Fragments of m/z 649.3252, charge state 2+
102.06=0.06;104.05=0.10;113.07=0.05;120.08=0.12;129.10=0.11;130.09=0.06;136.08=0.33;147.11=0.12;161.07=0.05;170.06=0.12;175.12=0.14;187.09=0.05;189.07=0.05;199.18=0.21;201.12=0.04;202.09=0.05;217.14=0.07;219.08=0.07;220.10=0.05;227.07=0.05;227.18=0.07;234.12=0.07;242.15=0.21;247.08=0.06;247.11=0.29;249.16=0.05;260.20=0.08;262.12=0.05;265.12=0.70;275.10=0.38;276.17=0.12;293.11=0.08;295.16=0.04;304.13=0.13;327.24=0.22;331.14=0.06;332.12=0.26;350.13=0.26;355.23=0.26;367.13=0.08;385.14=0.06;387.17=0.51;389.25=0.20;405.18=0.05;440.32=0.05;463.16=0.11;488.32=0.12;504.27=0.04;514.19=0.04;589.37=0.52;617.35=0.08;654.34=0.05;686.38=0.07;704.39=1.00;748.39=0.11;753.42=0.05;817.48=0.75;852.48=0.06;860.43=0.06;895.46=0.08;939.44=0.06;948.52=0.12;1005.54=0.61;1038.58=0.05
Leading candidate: EYGMIDTVLTR (prob. 0.99)
Monoisotopic mass: 1296.6384 Da; Mass error: -2.0 ppm; Intensity explained: 59%; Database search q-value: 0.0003; Source protein: ATP-dependent Clp protease proteolytic subunit (clpP, D8DZV8); Position in protein: 210-220; Taxon: Segatella baroniae; Neutral mass: 1296.636 Da; Stretches of unproven order: E1-Y2
Peak labels:
- 102.06: a1
- 104.05: imm M
- 136.08: imm Y
- 161.07: GM-CO internal
- 175.12: y1
- 189.07: GM internal
- 201.12: TV internal
- 265.12: a2
- 275.10: b2-H2O
- 276.17: y2
- 293.11: b2
- 332.12: b3-H2O
- 350.13: b3
- 389.25: y3
- 463.16: b4-H2O
- 488.32: y4
- 589.37: y5
- 686.38: y6-H2O
- 704.39: y6
- 817.48: y7
- 948.52: y8
- 1005.54: y9

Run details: Sample origin: Segatella baroniae B14. Sample details: strain: B14; material: cells; medium: M2-B. Digestion was done with trypsin. MS2 spectra: HCD, acquired on Q Exactive HF.